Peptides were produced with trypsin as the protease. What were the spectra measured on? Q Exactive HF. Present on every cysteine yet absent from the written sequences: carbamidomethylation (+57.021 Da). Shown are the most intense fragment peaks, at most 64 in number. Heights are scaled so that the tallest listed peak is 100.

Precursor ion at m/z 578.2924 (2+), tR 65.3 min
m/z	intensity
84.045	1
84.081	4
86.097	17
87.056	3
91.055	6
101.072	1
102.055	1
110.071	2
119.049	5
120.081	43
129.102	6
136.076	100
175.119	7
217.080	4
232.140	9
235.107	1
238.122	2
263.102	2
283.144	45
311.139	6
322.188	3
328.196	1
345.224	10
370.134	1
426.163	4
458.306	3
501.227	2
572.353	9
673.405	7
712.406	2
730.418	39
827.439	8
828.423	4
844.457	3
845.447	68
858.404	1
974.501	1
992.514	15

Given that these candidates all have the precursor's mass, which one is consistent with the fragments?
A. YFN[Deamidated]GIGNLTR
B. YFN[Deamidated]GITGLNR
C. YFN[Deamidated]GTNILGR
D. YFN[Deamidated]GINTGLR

YFN[Deamidated]GTNILGR, option C. b and y ions matched: 7 for A, 7 for B, 11 for C and 8 for D.

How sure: 99%
Explained peaks: 86.097 L/I immonium, 87.056 N immonium, 120.081 F immonium, 136.076 Y immonium, 175.119 y1, 232.140 y2, 235.107 internal FN[Deamidated]-CO, 263.102 internal FN[Deamidated], 283.144 a2, 311.139 b2, 328.196 y3-NH3, 345.224 y3, 426.163 b3, 458.306 y4, 572.353 y5, 673.405 y6, 712.406 y7-H2O, 730.418 y7, 827.439 y8-H2O, 828.423 y8-NH3, 845.447 y8, 974.501 y9-H2O, 992.514 y9